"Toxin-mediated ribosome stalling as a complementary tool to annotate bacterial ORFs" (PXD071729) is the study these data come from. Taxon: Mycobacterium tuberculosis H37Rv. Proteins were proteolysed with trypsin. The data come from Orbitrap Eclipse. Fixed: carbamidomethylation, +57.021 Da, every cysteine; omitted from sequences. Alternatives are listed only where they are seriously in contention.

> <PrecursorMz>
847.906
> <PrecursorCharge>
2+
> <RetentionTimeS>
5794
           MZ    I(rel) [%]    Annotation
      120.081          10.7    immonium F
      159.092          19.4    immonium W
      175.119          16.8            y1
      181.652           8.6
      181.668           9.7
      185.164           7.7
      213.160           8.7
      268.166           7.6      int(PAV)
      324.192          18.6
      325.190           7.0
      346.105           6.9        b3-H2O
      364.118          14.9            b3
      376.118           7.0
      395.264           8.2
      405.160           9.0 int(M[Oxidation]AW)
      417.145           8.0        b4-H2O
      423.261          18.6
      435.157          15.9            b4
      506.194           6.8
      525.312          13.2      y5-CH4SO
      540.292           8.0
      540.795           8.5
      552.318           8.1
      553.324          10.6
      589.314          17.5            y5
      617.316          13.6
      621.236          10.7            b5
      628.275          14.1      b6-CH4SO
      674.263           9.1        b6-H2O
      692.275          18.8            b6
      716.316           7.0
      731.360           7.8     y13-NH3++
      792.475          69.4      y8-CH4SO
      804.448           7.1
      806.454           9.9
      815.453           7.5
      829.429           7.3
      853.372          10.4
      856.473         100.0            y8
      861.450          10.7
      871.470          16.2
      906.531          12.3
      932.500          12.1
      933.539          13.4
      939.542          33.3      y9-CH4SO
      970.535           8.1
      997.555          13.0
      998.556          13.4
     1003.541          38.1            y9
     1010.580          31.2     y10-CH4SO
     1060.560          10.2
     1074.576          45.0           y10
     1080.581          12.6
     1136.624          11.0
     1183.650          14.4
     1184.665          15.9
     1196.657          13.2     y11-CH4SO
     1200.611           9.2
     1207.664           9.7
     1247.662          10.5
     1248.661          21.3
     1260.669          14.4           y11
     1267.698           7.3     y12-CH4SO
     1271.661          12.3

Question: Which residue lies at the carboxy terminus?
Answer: Residue: arginine (R).

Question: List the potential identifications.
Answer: SEM[Oxidation]AWAFPAVPM[Oxidation]VAR
Est. probability: 99%
Also possible: none close

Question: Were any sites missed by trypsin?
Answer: Zero.

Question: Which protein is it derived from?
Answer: GCN5-related N-acetyltransferase (Rv0730, I6XW38), residues 214 to 228.

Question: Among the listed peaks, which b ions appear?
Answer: b3, b4, b5 and b6.